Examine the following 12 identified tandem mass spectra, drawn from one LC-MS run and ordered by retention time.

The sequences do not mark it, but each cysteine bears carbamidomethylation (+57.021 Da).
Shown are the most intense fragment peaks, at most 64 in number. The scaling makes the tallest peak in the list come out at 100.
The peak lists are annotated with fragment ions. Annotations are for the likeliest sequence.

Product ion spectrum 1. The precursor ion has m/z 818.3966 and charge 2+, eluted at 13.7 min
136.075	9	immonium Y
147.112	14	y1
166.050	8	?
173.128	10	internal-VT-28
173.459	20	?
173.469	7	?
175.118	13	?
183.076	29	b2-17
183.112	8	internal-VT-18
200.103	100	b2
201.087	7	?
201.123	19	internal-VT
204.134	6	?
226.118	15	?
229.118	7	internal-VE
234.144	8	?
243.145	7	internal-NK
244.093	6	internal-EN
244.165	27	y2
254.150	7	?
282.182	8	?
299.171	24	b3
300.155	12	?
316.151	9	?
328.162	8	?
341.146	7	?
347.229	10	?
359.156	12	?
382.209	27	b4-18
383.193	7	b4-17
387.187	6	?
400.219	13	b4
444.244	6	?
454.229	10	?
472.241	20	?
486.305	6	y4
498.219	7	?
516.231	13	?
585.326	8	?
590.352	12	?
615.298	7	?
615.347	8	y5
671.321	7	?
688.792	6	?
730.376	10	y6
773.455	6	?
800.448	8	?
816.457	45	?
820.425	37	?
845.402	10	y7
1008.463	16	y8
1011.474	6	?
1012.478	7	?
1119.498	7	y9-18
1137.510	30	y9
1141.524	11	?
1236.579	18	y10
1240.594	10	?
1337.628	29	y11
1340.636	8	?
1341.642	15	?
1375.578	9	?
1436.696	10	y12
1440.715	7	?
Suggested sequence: AQVTVEYDDENKPK
Match probability: 0.99
Precursor error: -0.1 ppm
Cleavages seen: 11 of 13

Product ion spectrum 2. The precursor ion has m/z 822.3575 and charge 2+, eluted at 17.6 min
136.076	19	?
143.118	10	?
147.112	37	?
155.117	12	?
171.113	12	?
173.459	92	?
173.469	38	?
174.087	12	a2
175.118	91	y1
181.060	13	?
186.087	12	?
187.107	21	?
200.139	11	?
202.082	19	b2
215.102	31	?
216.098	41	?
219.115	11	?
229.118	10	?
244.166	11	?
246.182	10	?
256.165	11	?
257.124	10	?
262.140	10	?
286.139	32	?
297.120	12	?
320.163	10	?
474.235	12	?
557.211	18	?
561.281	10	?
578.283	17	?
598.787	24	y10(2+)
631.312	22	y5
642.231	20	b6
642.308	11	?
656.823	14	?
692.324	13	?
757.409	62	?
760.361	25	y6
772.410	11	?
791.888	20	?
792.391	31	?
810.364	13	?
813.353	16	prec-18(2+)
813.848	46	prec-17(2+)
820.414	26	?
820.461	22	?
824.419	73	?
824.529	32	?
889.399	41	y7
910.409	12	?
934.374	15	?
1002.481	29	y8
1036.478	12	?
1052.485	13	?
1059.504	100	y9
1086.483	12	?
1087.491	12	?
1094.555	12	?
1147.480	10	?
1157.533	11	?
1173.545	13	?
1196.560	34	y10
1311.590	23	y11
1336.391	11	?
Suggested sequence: NSMDHGIEENVQDR
Match probability: 0.99
Precursor error: -0.1 ppm
Cleavages seen: 9 of 13

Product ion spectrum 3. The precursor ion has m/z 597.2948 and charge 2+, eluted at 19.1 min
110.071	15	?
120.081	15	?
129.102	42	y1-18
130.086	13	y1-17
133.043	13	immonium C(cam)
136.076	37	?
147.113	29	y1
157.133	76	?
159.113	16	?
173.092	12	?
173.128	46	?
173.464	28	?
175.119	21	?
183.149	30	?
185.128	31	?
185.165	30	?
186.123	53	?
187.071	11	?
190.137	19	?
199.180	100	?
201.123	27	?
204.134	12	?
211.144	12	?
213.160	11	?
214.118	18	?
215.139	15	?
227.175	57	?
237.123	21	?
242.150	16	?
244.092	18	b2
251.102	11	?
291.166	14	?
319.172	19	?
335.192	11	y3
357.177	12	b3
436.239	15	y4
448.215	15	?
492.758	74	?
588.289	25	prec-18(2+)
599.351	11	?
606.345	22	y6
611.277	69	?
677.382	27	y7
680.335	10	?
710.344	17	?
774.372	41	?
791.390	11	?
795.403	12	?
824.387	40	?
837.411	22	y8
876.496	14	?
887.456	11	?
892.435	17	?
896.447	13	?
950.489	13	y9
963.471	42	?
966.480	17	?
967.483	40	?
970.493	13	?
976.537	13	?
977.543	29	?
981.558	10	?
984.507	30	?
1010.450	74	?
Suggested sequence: QDLCAGITSTK
Match probability: 0.90
Precursor error: -0.6 ppm
Cleavages seen: 7 of 10

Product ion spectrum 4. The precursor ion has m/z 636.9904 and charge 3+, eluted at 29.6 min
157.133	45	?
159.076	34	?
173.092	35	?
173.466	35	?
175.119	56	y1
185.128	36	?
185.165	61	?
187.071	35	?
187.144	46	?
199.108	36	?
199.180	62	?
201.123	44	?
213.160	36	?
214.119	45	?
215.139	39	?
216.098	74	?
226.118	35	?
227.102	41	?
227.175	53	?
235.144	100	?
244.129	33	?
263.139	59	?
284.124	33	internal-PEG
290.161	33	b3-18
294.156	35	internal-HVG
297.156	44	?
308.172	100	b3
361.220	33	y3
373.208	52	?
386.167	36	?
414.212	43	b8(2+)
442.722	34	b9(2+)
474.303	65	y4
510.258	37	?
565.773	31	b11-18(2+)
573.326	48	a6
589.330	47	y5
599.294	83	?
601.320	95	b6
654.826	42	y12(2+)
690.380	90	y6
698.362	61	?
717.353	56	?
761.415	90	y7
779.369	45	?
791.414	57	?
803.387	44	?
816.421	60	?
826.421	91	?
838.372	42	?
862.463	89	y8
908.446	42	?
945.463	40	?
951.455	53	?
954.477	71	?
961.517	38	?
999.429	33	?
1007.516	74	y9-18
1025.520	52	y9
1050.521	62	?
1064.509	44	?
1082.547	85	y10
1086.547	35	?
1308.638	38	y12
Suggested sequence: GLHVGHPEGYTATDIVSR
Match probability: 0.99
Precursor error: +0.2 ppm
Cleavages seen: 11 of 17

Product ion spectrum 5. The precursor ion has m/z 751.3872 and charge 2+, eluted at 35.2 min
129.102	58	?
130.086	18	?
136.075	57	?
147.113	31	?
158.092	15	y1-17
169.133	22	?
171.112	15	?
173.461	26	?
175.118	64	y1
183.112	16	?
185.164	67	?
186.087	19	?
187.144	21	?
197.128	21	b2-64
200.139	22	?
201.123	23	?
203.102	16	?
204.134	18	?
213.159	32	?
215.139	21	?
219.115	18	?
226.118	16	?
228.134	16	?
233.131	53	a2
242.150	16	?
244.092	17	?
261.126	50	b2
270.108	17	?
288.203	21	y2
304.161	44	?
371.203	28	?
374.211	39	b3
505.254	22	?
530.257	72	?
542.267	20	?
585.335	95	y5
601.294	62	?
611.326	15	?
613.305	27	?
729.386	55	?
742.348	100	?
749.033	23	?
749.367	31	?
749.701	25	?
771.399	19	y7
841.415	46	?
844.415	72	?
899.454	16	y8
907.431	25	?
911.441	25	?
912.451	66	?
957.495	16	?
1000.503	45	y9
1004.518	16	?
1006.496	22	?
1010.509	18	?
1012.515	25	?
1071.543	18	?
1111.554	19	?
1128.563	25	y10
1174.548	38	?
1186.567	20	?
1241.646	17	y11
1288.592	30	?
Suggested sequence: M(ox)LLQTQADPAEIR
Match probability: 0.99
Precursor error: -0.5 ppm
Cleavages seen: 8 of 12

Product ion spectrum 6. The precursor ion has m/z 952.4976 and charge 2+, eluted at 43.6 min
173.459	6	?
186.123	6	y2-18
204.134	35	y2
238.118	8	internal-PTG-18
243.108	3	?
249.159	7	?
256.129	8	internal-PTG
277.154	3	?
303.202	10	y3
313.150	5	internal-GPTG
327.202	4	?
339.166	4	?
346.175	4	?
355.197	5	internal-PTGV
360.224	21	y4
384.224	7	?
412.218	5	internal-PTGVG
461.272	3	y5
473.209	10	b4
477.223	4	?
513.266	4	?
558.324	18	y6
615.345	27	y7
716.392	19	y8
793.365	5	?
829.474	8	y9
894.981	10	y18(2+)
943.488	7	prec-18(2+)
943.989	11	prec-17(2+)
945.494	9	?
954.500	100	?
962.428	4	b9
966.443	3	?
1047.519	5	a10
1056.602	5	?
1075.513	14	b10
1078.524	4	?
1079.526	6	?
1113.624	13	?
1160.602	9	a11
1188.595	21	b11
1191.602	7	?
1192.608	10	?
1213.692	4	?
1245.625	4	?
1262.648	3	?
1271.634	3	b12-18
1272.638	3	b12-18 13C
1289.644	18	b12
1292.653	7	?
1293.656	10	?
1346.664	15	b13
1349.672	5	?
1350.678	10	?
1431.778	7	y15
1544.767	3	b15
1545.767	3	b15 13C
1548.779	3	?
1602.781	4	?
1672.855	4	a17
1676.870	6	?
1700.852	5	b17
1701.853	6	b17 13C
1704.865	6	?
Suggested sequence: DSNRPTGSFLLTGPTGVGK
Match probability: 0.99
Precursor error: +0.4 ppm
Cleavages seen: 11 of 18

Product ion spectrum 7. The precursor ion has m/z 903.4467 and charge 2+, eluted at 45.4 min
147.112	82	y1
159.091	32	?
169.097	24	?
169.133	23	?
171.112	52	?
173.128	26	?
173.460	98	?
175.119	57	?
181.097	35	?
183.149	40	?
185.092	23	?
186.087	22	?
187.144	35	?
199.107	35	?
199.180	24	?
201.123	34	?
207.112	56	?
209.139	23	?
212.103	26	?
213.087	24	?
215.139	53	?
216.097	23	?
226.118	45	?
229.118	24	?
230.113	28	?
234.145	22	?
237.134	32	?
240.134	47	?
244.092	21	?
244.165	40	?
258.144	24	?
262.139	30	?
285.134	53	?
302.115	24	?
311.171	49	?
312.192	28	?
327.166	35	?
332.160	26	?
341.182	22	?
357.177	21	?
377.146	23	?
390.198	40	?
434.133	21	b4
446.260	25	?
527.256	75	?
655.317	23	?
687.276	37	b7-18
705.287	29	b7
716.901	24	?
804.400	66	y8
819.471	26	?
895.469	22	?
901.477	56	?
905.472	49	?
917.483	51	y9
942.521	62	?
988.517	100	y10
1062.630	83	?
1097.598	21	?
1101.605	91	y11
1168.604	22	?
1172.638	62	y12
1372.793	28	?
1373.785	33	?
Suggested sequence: TGCDSLAIAIGTSHGAFK
Match probability: 0.90
Precursor error: +0.6 ppm
Cleavages seen: 7 of 17

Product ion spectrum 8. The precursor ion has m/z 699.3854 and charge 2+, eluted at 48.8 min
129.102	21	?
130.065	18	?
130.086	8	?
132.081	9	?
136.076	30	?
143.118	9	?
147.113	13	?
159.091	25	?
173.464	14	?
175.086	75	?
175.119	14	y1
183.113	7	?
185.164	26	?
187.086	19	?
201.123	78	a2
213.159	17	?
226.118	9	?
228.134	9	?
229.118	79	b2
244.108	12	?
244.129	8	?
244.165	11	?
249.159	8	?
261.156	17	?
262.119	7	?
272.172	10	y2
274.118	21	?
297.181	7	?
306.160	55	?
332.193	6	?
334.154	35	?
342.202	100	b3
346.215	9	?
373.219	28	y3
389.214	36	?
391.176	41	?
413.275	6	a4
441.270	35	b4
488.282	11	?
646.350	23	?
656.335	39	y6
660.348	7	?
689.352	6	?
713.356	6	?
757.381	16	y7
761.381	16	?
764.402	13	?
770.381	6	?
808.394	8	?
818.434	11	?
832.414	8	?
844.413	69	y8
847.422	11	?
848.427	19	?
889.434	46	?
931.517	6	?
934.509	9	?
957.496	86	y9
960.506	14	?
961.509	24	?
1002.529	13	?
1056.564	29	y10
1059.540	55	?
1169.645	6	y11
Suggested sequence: DILVISTPADTPR
Match probability: 0.99
Precursor error: +0.0 ppm
Cleavages seen: 9 of 12

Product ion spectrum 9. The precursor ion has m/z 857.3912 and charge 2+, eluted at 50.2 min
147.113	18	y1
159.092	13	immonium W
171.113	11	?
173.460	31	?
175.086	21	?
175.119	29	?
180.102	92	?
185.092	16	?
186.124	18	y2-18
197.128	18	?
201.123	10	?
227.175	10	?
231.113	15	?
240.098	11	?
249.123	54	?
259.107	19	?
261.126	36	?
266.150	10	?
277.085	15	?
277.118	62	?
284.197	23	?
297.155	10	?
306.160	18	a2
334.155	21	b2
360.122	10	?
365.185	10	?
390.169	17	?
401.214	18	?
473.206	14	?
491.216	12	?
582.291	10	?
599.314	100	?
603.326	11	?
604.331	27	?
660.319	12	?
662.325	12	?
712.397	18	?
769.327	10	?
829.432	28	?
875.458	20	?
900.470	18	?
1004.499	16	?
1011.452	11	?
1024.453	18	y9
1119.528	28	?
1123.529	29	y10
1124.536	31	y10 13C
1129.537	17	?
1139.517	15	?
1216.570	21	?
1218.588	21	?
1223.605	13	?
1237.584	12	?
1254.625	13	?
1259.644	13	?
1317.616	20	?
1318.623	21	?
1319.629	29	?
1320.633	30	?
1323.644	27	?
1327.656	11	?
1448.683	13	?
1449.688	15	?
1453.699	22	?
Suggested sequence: FWEQVEEGQEFTGK
Match probability: 0.90
Precursor error: -0.2 ppm
Cleavages seen: 4 of 13

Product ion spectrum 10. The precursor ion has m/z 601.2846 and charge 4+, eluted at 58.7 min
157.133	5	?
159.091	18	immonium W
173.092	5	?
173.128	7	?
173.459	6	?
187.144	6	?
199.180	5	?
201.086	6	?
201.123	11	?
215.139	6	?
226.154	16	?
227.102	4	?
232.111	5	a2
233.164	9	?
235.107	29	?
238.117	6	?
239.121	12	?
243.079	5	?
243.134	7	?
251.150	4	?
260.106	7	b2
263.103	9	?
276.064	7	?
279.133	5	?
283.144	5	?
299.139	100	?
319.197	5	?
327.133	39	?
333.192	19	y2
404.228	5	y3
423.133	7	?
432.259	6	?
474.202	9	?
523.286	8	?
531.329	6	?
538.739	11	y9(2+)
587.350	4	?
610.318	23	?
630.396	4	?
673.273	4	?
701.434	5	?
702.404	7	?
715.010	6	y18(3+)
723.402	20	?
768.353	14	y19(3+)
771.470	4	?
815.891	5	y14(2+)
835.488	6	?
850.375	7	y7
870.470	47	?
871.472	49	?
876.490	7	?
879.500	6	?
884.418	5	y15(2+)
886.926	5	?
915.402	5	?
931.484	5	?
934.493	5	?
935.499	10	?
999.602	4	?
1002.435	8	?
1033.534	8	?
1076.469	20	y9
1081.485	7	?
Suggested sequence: VCDFLHLESPKPEADMEAWK
Match probability: 0.90
Precursor error: +0.4 ppm
Cleavages seen: 8 of 19

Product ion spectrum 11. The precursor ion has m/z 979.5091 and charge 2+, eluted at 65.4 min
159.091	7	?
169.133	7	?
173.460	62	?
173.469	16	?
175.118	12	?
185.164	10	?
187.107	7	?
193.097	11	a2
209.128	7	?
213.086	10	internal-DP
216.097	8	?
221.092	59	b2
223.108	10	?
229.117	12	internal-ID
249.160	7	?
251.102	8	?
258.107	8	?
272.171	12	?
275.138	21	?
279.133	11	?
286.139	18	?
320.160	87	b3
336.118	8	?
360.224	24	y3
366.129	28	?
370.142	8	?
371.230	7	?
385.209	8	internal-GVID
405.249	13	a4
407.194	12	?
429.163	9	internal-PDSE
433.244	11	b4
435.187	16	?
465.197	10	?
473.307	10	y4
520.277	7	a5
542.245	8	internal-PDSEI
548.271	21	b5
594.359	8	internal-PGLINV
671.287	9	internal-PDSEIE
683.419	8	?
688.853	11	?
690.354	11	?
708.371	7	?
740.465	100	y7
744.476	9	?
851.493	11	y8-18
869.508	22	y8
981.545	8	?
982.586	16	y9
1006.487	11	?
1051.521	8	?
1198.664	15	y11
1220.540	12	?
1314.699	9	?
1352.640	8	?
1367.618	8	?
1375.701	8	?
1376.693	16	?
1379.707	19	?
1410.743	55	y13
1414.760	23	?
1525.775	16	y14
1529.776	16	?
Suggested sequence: YGVIDPDSEIEPGLINVK
Match probability: 0.99
Precursor error: -0.4 ppm
Cleavages seen: 10 of 17

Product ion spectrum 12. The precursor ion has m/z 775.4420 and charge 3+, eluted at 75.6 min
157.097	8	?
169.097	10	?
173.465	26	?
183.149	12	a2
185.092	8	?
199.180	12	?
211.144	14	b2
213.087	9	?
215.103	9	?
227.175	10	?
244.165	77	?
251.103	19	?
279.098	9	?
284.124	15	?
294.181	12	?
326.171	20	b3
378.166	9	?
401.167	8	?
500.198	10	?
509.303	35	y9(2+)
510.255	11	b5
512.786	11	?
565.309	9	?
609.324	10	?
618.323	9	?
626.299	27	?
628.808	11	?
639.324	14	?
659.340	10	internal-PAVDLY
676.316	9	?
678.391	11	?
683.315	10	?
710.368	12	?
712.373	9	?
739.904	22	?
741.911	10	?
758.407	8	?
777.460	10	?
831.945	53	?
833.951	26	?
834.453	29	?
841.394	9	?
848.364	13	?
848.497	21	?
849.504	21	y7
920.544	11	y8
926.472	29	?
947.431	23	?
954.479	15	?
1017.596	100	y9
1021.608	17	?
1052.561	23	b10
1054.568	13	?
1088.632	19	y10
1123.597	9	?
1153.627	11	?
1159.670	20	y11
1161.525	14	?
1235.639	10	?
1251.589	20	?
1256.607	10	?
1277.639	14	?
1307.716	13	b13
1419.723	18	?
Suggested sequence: LPDPSKVESVIAAPAVDLYVLK
Match probability: 0.90
Precursor error: +0.1 ppm
Cleavages seen: 9 of 21

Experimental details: Proteins were subjected to digestion with trypsin. Tandem mass spectra were obtained on Orbitrap Fusion by means of HCD fragmentation.